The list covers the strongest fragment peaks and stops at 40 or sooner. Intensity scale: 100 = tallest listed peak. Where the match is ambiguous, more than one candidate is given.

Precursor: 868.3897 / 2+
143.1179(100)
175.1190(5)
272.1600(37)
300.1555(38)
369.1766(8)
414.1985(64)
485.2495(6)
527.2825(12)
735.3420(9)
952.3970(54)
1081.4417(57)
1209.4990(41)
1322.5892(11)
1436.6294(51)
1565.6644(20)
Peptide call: (+57.02)-IENLQEGC(+57.02)SYYFR [favoured]
Interpreted peaks:
143.1179(100) = a1
175.1190(5) = y1
272.1600(37) = a2
300.1555(38) = b2
369.1766(8) = ?
414.1985(64) = b3
485.2495(6) = y3
527.2825(12) = b4
735.3420(9) = y5
952.3970(54) = y7
1081.4417(57) = y8
1209.4990(41) = y9
1322.5892(11) = y10
1436.6294(51) = y11
1565.6644(20) = y12

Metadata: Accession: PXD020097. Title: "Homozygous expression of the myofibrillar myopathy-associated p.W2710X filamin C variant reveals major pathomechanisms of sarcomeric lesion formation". The sample was obtained from Mus musculus. The study examines homozygous knock-in mice carrying the myofibrillar myopathy-associated filamin C p.W2711X truncation to uncover mechanisms of sarcomeric lesion formation. Type I and type II fibers were laser-microdissected from soleus muscle of homozygous and wild-type mice and compared by label-free spectral-counting proteomics. Experimental condition: material: soleus muscle fiber sarcoplasm, laser-microdissected; extract: tryptic digest. Cleavage enzyme: trypsin. MS used: Q Exactive.